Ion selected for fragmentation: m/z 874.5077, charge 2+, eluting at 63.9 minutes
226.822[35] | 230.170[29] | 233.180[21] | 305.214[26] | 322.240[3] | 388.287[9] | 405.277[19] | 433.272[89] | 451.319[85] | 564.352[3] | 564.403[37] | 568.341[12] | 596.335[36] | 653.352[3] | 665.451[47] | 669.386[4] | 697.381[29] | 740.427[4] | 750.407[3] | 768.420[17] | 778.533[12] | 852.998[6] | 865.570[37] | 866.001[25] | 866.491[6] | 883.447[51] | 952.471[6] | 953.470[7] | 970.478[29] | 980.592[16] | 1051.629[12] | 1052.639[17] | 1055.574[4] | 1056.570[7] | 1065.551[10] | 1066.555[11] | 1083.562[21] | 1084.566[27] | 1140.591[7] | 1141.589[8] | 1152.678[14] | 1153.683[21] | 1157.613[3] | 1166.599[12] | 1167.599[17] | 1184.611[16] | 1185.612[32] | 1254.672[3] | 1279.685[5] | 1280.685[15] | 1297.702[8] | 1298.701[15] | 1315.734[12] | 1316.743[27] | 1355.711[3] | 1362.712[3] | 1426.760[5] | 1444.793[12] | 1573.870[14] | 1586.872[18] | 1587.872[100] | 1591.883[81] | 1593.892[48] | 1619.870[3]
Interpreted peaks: {"451.32": "y1", "564.40": "y2", "665.45": "y3", "778.53": "y4", "865.57": "y5", "980.59": "y6", "1051.63": "y7", "1152.68": "y8", "1315.73": "y9", "433.27": "b1", "596.34": "b2", "697.38": "b3", "768.42": "b4", "883.45": "b5", "970.48": "b6", "1083.56": "b7", "1184.61": "b8", "1297.70": "b9", "750.41": "b4-18", "952.47": "b6-18", "1065.55": "b7-18", "1166.60": "b8-18", "1279.69": "b9-18", "405.28": "a1", "568.34": "a2", "669.39": "a3", "740.43": "a4", "1055.57": "a7", "866.00": "parent-17^2", "305.21": "whole tag", "1066.56": "b7-18+i", "1084.57": "b7+i"}
Proposed peptide: [TMTpro]-QYTADSLTLK[TMTpro]
Certainty: high, 99%
Modifications: a TMTpro tag on the N-terminus and a TMTpro tag on K10 | Chemical formula: C66[13C]14H132N14[15N]4O24 | Calculated mass: 1747.0013 Da | Precursor error: -0.3 ppm | Protein match: DNA-directed RNA polymerase subunit alpha (rpoA, Q6MJ36) | Position in protein: 98-107 | Species: Bdellovibrio bacteriovorus | Observed mass: 1747.001 Da | Stretches of unproven order: none

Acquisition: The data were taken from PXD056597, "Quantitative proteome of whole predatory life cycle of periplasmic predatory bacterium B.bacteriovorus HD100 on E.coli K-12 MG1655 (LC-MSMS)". The biological material was derived from Bdellovibrio bacteriovorus HD100. Experimental condition: strain: HD100 and K-12 MG1655; material: cell pellet; genotype: wild type; medium: Ca/HEPES buffer. Digestion protease: trypsin. Instrument: Orbitrap Fusion Lumos.